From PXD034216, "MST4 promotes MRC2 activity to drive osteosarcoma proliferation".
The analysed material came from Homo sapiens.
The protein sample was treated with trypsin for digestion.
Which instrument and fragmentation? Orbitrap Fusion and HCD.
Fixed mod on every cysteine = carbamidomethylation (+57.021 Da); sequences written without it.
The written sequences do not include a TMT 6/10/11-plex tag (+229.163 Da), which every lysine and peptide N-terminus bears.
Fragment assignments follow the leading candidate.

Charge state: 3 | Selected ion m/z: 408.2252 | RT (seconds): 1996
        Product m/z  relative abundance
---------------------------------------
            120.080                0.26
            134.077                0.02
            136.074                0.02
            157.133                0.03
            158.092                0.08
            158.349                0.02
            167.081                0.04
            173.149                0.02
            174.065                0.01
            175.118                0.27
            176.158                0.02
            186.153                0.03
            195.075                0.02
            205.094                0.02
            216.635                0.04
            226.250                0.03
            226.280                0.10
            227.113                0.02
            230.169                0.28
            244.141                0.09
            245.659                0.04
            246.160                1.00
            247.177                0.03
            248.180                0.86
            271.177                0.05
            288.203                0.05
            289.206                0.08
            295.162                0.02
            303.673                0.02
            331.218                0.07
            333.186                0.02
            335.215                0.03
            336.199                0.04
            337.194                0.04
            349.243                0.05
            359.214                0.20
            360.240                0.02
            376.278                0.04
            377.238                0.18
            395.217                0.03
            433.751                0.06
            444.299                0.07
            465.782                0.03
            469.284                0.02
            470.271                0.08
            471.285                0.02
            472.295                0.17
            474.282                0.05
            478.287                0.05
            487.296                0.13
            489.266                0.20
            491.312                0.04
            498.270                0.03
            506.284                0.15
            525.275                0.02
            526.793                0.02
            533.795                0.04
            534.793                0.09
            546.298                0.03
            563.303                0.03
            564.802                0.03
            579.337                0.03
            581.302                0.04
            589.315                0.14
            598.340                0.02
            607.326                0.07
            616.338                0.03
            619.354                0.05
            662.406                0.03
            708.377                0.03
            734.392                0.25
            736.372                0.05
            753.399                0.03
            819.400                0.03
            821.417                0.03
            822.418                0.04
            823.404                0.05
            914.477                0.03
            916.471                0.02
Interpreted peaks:
| m/z | ion |
|---|---|
| 120.080 | F immonium |
| 158.092 | y1-NH3 |
| 175.118 | y1 |
| 230.169 | intact tag |
| 271.177 | y2-NH3 |
| 288.203 | y2 |
| 349.243 | a1 |
| 377.238 | b1 |
| 469.284 | y4-H2O |
| 470.271 | y4-NH3 |
| 478.287 | a2 |
| 487.296 | y4 |
| 506.284 | b2 |
| 579.337 | a3 |
| 589.315 | b3-H2O |
| 598.340 | y5-H2O |
| 607.326 | b3 |
| 616.338 | y5 |
| 708.377 | a4 |
| 736.372 | b4 |
Top hit: FETEQALR, 99%
Modifications: only the fixed ones; Precursor error: -1.5 ppm; Explained intensity: 31%; Backbone bonds with an ion: 6 of 7; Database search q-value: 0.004; Order not shown by the fragments: Q5-A6